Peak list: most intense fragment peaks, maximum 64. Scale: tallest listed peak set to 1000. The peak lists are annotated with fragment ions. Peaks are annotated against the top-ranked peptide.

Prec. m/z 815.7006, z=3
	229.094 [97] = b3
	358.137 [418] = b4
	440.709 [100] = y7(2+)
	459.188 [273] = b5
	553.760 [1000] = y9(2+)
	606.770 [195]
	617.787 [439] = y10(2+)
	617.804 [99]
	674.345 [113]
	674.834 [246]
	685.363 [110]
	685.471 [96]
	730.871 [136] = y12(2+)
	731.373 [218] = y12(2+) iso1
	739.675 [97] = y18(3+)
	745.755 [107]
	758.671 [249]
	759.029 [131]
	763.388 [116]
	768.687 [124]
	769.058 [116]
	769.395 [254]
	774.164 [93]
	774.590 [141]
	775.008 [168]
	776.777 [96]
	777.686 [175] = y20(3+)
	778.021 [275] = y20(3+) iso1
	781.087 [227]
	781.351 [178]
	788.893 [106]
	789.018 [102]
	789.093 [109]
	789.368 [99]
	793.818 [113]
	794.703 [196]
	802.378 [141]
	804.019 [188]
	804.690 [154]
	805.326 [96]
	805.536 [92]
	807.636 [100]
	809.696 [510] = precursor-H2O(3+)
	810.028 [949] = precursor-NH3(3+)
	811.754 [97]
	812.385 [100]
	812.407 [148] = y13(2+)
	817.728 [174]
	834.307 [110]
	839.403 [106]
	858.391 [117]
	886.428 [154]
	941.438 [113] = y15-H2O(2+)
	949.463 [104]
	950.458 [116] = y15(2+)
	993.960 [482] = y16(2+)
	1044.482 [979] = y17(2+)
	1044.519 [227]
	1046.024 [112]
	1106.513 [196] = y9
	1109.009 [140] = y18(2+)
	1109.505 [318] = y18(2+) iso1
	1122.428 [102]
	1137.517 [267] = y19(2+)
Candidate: NGGETSEM[+15.9949]YLIQPEDS[+27.9949]SKPYR
Match probability: 40%
Competing matches: NGGETSEM[+15.9949]YLIQPEDSS[+27.9949]KPYR (confidence 40%); another sequence or form (confidence 20%)
Positional isomers that this scan does not fully resolve.
Protein's organism: Bos taurus; Measured neutral mass: 2444.080 Da

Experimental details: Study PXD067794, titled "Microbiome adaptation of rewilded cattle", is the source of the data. This one is from Bos taurus. Experimental condition: material: feces; setting: rewilded free-ranging herd, forest and coastal foraging; extract: microbial cell protein, in-gel tryptic digest. Peptides were generated by digestion with trypsin. For these measurements the instrument was timsTOF Pro.